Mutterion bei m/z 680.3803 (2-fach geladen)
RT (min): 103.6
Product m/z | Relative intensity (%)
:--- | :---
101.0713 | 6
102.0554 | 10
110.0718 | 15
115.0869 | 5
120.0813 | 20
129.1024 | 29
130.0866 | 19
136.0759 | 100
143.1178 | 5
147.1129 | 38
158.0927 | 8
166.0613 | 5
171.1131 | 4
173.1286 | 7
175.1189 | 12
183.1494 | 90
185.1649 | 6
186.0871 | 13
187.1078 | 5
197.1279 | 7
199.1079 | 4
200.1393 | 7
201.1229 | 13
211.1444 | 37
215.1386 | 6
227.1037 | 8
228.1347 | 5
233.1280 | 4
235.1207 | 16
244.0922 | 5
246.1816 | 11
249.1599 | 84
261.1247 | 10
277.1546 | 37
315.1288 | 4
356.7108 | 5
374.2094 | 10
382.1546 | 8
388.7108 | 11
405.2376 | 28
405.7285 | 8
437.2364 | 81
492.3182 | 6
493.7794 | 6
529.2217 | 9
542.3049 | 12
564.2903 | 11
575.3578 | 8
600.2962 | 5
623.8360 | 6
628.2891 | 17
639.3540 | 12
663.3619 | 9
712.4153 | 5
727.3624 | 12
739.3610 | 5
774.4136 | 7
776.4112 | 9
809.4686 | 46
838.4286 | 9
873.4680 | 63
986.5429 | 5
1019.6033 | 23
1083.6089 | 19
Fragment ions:
110.0718 imm H
120.0813 imm F
129.1024 y1-H2O
130.0866 y1-NH3
136.0759 imm Y
147.1129 y1
183.1494 internal PL-CO
211.1444 internal PL
233.1280 internal YP-CO
235.1207 internal PH
246.1816 y2
249.1599 a2
261.1247 internal YP
277.1546 b2
356.7108 y6-CH4SO++
374.2094 b3
382.1546 internal PHM(ox)
388.7108 y6++
405.2376 y7-CH4SO++
437.2364 y7++
492.3182 y4
493.7794 y8++
529.2217 internal PHM(ox)F
542.3049 y9++
575.3578 y5-CH4SO
623.8360 y10++
628.2891 internal PHM(ox)FV
639.3540 y5
712.4153 y6-CH4SO
727.3624 internal PHM(ox)FVV
739.3610 internal PLPHM(ox)F
776.4112 y6
809.4686 y7-CH4SO
873.4680 y7
986.5429 y8
1019.6033 y9-CH4SO
1083.6089 y9
Peptide: IYPLPHM(ox)FVVK
Est. probability: 99%
Modifications: oxidation on M7 | Chemical formula: C67H102N14O14S | Calculated monoisotopic mass: 1358.7421 Da | Mass error: +2.9 ppm | Explained intensity: 82% | Backbone bonds with an ion: 9 of 10 | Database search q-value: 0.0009 | Order not shown by the fragments: F8-V9

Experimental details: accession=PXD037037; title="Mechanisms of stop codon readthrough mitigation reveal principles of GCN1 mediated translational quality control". Species in the dataset: Caenorhabditis elegans and Homo sapiens. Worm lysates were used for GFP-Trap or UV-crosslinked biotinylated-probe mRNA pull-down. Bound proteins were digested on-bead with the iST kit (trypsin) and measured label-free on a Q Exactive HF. The proteins were cleaved with trypsin. The measurements used Q Exactive HF as the mass spectrometer and HCD for fragmentation.